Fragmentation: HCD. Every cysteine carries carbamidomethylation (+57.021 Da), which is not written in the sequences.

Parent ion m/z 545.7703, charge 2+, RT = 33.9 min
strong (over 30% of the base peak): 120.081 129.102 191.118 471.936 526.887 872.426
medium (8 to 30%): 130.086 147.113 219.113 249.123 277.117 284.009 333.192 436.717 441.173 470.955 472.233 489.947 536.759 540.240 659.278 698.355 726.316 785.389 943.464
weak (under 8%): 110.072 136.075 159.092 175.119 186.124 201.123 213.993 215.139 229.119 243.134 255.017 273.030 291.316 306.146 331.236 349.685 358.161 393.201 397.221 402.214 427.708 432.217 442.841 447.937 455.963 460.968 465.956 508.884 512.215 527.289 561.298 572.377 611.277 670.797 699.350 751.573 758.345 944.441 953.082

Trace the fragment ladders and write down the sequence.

With m/z 545.7703 and charge 2+, the precursor has a neutral mass of 1089.526 Da.

We read the y series from the C-terminus, starting from water plus a proton (19.018):
y1 147.113: +128.095 = K
y2 333.192: +186.079 = W
y4 561.298: +228.106 = a gap that may be D + L/I, or E + V, or M + P (this step gives no order)
y5 698.355: +137.057 = H
y6 785.389: +87.034 = S
y7 872.426: +87.037 = S
y8 943.464: +71.038 = A
Delta (MH+ - last y): 147.07 = F

b series (read from the N-terminus; start 1.007, a proton):
b2 219.113: +218.106 = a gap that may be A + F (this step gives no order)
b3 306.146: +87.033 = S
b? 659.278: +353.132 = a stretch of undetermined residues
b? 758.345: +99.067 = V
Interval from the last b ion to the full peptide (MH+ less H2O): 314.18 = a gap that may be K + W (this step gives no order)

Across the two ladders, b 659.278 to the complement of y 561.298: 129.04 = E

Match = FASSHEVWK, mass (calc.) = 1089.524 Da.

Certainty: secure, 99%
Assignments:
147.113: y1
333.192: y2
561.298: y4
698.355: y5
349.685: y5(2+)
785.389: y6
393.201: y6(2+)
872.426: y7
436.717: y7(2+)
943.464: y8
472.233: y8(2+)
219.113: b2
306.146: b3
659.278: b6
758.345: b7
129.102: y1-H2O
130.086: y1-NH3
427.708: y7-H2O(2+)
191.118: a2
536.759: p-H2O(2+)
201.123: internal EV-CO
229.119: internal EV
441.173: internal SSHE
110.072: imm. H
120.081: imm. F
159.092: imm. W